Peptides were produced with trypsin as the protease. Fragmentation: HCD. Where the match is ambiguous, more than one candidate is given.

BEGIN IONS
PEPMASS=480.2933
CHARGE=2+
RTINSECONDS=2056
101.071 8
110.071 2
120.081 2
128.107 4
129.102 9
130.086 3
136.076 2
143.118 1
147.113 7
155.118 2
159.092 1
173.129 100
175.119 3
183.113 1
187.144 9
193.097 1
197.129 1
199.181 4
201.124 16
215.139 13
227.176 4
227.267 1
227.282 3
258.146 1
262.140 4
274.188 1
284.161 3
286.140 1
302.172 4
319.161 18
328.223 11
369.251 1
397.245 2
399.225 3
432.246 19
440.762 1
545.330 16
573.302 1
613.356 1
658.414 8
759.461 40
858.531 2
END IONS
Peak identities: y1 +K 147.11, y2 +D 262.14, y3 +G 319.16, y4 +L 432.25, y5 +L 545.33, y6 +L 658.41, y7 +T 759.46, y8 +V 858.53, b2 +TV 201.12, b3 +T 302.17, y1-H2O 129.10, y1-NH3 130.09, b2-H2O 183.11, b3-H2O 284.16, b4-H2O 397.25, a2 173.13, int TL-CO 187.14, int TL-H2O 197.13, int LL-CO 199.18, int TL 215.14, int LL 227.18, int LGD 286.14, int TLL 328.22, int LLGD 399.23
Peptide call: TVTLLLGDK (almost certain)
Bonds covered: 8 of 8
Measured neutral mass: 958.572 Da